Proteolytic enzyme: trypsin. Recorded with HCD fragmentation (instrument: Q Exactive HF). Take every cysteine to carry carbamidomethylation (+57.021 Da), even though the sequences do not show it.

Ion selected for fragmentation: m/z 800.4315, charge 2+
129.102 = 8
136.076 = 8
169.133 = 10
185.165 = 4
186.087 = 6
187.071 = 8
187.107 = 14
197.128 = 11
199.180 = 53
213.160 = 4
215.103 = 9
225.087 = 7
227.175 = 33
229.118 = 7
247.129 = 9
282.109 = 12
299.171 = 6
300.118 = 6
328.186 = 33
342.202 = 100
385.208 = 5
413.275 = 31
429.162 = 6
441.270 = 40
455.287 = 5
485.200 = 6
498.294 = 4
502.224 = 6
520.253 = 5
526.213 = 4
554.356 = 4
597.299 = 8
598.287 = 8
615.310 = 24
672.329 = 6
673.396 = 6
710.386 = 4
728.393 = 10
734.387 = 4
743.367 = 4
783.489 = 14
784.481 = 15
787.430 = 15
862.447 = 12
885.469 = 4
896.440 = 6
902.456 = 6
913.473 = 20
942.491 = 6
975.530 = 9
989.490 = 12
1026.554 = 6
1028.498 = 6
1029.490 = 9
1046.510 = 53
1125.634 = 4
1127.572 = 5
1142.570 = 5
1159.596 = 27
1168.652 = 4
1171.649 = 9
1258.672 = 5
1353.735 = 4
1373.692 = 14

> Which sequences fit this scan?
IIDVLGSDNKLGQLD [near certain, 99%]

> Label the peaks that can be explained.
185.165: int. VL-CO
186.087: int. GQ
187.107: int. DV-CO
199.180: a2+
213.160: int. VL
215.103: int. DV
227.175: b2+
229.118: y2-H2O+
247.129: y2+
299.171: int. LGQ
328.186: int. IDV
342.202: b3+
385.208: int. DVLG
413.275: a4+
441.270: b4+
554.356: b5+
787.430: y7+
902.456: y8+
989.490: y9+
1028.498: y10-H2O+
1029.490: y10-NH3+
1046.510: y10+
1142.570: y11-NH3+
1159.596: y11+
1168.652: b11+
1258.672: y12+
1353.735: b13+
1373.692: y13+